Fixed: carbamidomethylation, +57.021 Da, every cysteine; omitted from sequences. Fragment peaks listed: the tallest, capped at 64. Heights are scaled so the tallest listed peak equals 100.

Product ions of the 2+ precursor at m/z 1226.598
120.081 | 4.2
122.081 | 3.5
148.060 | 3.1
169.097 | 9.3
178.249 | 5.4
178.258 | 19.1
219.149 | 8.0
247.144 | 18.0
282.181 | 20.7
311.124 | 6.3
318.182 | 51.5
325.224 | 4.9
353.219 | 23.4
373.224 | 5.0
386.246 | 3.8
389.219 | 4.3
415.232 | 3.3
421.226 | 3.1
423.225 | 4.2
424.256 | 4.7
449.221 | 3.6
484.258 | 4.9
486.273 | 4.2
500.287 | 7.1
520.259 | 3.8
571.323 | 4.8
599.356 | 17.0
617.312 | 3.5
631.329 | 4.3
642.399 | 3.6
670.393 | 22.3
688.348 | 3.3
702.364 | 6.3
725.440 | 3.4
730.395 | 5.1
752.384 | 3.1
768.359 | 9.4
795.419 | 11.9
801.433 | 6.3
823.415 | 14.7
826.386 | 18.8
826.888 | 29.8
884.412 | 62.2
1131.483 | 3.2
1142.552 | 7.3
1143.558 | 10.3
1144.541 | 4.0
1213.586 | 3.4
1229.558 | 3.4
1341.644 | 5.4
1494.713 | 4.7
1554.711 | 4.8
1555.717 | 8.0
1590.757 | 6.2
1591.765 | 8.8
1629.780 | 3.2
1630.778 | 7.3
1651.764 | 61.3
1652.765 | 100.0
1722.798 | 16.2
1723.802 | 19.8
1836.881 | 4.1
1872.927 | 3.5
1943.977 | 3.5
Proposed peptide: FVAMPALAPPEVVMDPALAAQYE plus a sodium ion in place of a proton (+21.982 Da), site not determined (prob. 90%)
Measured neutral mass: 2451.181 Da
Fragment annotation:
120.081 | 4.2 <Imm-F>
122.081 | 3.5 <unassigned>
148.060 | 3.1 <y1>
169.097 | 9.3 <unassigned>
178.249 | 5.4 <unassigned>
178.258 | 19.1 <unassigned>
219.149 | 8.0 <a2>
247.144 | 18.0 <b2>
282.181 | 20.7 <int. PAL>
311.124 | 6.3 <y2>
318.182 | 51.5 <b3>
325.224 | 4.9 <unassigned>
353.219 | 23.4 <int. PALA>
373.224 | 5.0 <unassigned>
386.246 | 3.8 <unassigned>
389.219 | 4.3 <unassigned>
415.232 | 3.3 <unassigned>
421.226 | 3.1 <a4>
423.225 | 4.2 <int. PPEV>
424.256 | 4.7 <int. PALAA>
449.221 | 3.6 <b4>
484.258 | 4.9 <unassigned>
486.273 | 4.2 <unassigned>
500.287 | 7.1 <unassigned>
520.259 | 3.8 <unassigned>
571.323 | 4.8 <unassigned>
599.356 | 17.0 <unassigned>
617.312 | 3.5 <b6>
631.329 | 4.3 <unassigned>
642.399 | 3.6 <unassigned>
670.393 | 22.3 <unassigned>
688.348 | 3.3 <unassigned>
702.364 | 6.3 <unassigned>
725.440 | 3.4 <unassigned>
730.395 | 5.1 <b7>
752.384 | 3.1 <unassigned>
768.359 | 9.4 <unassigned>
795.419 | 11.9 <unassigned>
801.433 | 6.3 <b8>
823.415 | 14.7 <unassigned>
826.386 | 18.8 <unassigned>
826.888 | 29.8 <unassigned>
884.412 | 62.2 <unassigned>
1131.483 | 3.2 <unassigned>
1142.552 | 7.3 <unassigned>
1143.558 | 10.3 <unassigned>
1144.541 | 4.0 <unassigned>
1213.586 | 3.4 <unassigned>
1229.558 | 3.4 <y11>
1341.644 | 5.4 <unassigned>
1494.713 | 4.7 <unassigned>
1554.711 | 4.8 <y14>
1555.717 | 8.0 <y14 M+1>
1590.757 | 6.2 <b15>
1591.765 | 8.8 <b15 M+1>
1629.780 | 3.2 <unassigned>
1630.778 | 7.3 <unassigned>
1651.764 | 61.3 <y15>
1652.765 | 100.0 <y15 M+1>
1722.798 | 16.2 <y16>
1723.802 | 19.8 <y16 M+1>
1836.881 | 4.1 <unassigned>
1872.927 | 3.5 <unassigned>
1943.977 | 3.5 <unassigned>

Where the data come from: Organism: Homo sapiens. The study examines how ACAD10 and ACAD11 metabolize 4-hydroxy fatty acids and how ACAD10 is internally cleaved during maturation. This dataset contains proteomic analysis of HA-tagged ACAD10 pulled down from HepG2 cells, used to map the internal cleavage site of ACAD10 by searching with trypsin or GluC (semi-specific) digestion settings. Conditions of this sample: material: cell lysate affinity pull-down; extract: anti-HA pull-down. The peptides come from proteins digested with Glu-C. Spectra were recorded on Orbitrap Fusion Lumos using HCD fragmentation.